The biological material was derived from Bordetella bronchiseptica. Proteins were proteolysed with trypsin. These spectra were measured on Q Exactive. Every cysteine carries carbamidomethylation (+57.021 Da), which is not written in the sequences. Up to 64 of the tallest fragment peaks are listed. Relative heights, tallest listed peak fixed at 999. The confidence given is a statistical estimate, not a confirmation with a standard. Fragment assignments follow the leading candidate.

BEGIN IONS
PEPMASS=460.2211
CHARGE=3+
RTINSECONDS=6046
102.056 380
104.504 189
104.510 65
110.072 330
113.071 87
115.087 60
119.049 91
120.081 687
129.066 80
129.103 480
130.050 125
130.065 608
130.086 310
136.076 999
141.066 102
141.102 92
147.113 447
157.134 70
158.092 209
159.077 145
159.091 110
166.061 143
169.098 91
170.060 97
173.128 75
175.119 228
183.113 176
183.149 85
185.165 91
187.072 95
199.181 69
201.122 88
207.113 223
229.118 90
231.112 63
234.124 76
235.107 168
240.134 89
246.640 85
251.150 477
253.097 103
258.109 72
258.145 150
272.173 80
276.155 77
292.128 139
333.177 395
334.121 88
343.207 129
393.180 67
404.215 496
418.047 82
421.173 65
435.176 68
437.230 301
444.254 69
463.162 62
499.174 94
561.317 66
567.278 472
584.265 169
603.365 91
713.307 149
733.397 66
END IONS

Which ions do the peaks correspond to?
147.113  y1+ +K
276.155  y2+ +E
333.177  y3+ +G
404.215  y4+ +A
567.278  y5+ +Y
251.150  b2+ +IH
437.230  b3+ +W
584.265  b4+ +M[Oxidation]
713.307  b5+ +E
129.103  y1-H2O+
130.086  y1-NH3+
258.145  y2-H2O+
129.066  internal AG
159.077  internal GE-CO
187.072  internal GE
201.122  internal EV-CO
207.113  internal YA-CO
229.118  internal EV
235.107  internal YA
258.109  internal AGE
292.128  internal YAG
334.121  internal WM[Oxidation]
421.173  internal YAGE
463.162  internal WM[Oxidation]E
102.056  imm. E
110.072  imm. H
136.076  imm. Y
159.091  imm. W

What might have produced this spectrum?
IHWM[Oxidation]EVYAGEK
Posterior probability: 99%

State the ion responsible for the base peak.
At m/z 136.076 the ion is imm. Y, which denotes the immonium ion of tyrosine.